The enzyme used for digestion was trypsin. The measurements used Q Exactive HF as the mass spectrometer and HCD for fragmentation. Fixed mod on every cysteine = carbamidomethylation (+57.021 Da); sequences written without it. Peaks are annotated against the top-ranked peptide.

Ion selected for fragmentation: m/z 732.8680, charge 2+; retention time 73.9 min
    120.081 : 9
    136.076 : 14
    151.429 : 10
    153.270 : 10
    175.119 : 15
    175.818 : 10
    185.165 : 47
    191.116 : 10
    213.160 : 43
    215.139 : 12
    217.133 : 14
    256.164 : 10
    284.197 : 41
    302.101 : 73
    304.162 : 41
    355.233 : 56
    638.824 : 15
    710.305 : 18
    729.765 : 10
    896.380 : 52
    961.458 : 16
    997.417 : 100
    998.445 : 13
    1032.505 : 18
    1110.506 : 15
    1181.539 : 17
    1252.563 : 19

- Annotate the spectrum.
  y1 +R = 175.119, y2 +E = 304.162, y6 = 710.305, y8 +GE = 896.380, y9 +T = 997.417, y10 +I = 1110.506, y11 +A = 1181.539, y12 +A = 1252.563, b2 +LV = 213.160, b3 +A = 284.197, b4 +A = 355.233, a2 = 185.165, internal IT = 215.139, internal AAI = 256.164, Imm-F = 120.081

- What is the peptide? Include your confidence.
  LVAAITGEFSGDER [confident, 99%]

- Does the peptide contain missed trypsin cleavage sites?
  It has none.

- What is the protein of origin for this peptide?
  HD domain-containing protein (BSQ49_02470, A0A3Q8CCE5, Liquorilactobacillus hordei), residues 387 to 400.

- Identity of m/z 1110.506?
  The m/z 1110.506 peak is y10, meaning the last 10 residues (ITGEFSGDER), charge 1+.

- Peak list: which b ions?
  b2, b3 and b4.